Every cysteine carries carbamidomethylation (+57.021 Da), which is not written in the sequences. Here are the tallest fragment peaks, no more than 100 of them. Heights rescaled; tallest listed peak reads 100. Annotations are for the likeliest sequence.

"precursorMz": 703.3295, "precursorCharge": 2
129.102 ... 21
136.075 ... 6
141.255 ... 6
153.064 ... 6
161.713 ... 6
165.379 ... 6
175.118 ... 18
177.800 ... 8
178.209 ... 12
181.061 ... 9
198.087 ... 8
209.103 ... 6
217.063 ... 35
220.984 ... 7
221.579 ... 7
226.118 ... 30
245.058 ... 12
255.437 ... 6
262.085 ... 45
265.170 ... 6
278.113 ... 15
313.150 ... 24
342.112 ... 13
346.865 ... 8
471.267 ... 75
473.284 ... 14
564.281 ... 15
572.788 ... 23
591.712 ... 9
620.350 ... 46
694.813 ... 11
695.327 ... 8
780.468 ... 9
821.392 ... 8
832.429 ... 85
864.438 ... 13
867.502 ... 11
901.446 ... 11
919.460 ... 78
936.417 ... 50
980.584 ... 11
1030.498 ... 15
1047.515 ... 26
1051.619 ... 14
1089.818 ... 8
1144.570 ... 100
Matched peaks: 175.118: y1; 473.284: y4; 620.350: y5; 832.429: y7; 919.460: y8; 1047.515: y9; 1144.570: y10; 572.788: y10^2; 262.085: b2; 901.446: y8-H2O; 1030.498: y9-NH3; 564.281: y10-NH3^2; 198.087: b2-CH4SO; 245.058: b2-NH3; 342.112: b3-NH3; 694.813: parent-NH3^2; 226.118: internal-PQ; 313.150: internal-PQS
Peptide: M(+15.99)NPQSPDFGIQR (confidence 99%)
Modified residues: oxidation on M1; Molecular formula: C59H92N18O20S; Calculated mass: 1404.6456 Da; Precursor mass error: -0.8 ppm
Another precursor seems to contribute: M(+15.99)AHAISPIANPLR (2+), giving 780.468: y7; 867.502: y8; 980.584: y9; 1051.619: y10

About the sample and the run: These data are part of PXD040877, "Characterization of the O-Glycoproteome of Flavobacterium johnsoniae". Taxon: Flavobacterium johnsoniae UW101. The sample: strain: UW101; extract: SDS-PAGE gel bands, trypsin digest. Digest: trypsin. Spectra were acquired on Orbitrap Fusion Lumos.